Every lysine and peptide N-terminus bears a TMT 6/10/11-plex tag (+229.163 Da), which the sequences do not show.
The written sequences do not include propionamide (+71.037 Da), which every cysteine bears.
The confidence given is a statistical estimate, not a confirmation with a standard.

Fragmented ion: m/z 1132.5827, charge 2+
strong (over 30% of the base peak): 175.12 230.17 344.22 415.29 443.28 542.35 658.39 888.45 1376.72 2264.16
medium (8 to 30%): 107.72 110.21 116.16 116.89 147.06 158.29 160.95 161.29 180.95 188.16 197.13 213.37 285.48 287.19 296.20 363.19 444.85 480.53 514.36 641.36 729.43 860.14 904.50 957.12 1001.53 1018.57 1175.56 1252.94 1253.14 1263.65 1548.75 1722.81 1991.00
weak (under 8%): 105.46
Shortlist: {"GGVVCGDLCASTTAPVVSTR": "99%"}
Monoisotopic mass: 2263.1503 Da; Mass error: +0.2 ppm; Bond coverage: 13 of 19; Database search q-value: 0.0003; Measured neutral mass: 2263.151 Da
Identified fragments:
443.28 → b_3
2264.16 → parent
888.45 → b_7
542.35 → b_4
415.29 → a_3
1376.72 → y_13
344.22 → b_2
658.39 → y_6
175.12 → y_1
230.17 → whole tag
1001.53 → b_8
1548.75 → y_15
287.19 → b_1
1263.65 → y_12
197.13 → internal-PV
514.36 → a_4
1175.56 → b_9
1722.81 → y_16
1018.57 → y_10
729.43 → y_7
641.36 → y_6-NH3
296.20 → internal-PVV
363.19 → y_3

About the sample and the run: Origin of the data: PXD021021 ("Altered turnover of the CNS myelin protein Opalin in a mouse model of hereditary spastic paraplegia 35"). Sample species: Mus musculus. Sample details: material: brain myelin; mixed conditions: wild type and FA2H knockout at 6, 13 and 17 months. Proteolysis: trypsin. The peptides were measured on LTQ Orbitrap Velos. Fragment m/z values are singly charged equivalents where a charge could be assigned, and as recorded otherwise.